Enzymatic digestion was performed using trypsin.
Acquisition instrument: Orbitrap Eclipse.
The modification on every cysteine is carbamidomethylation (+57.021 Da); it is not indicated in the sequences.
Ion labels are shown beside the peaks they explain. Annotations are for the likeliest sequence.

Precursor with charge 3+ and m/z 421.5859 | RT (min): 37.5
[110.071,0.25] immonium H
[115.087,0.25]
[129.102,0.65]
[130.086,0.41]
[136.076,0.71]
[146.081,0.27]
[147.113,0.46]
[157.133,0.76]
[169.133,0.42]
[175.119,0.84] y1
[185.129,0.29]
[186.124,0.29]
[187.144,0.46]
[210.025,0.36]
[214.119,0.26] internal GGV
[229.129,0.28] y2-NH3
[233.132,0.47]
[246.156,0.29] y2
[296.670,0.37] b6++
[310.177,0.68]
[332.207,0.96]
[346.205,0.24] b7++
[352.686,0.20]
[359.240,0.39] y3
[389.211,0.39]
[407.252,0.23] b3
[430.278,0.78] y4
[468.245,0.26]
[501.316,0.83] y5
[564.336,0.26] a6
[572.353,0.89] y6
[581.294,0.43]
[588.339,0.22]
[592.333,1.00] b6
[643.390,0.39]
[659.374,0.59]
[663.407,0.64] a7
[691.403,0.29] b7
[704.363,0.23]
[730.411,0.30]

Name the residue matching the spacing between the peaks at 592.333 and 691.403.
The spacing comes out at 99.070. That corresponds to valine (V), residue mass 99.068.

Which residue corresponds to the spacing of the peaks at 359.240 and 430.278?
The observed gap, 71.038, agrees with the residue mass of alanine (A), 71.037.

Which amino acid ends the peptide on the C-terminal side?
Arginine (R).

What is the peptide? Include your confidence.
LRHAGGVAAAIAR
Match confidence: confident
Alternative assignments: n/a

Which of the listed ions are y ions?
y1, y2, y3, y4, y5 and y6.